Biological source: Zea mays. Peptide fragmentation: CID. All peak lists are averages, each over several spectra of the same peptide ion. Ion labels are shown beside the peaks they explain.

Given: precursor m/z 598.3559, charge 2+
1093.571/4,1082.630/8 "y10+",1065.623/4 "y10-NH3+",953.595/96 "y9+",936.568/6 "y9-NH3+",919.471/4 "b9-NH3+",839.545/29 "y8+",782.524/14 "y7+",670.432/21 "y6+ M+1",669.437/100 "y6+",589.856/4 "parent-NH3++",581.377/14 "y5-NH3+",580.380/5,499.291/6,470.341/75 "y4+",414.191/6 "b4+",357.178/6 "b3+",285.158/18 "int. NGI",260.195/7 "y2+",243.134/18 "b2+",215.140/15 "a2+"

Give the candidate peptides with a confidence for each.
LENGIAQPLLK
Posterior probability: 99%

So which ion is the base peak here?
At m/z 669.437 the ion is y6+, which denotes the last 6 residues (AQPLLK), charge 1+.

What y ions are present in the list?
y2, y4, y6, y7, y8, y9 and y10.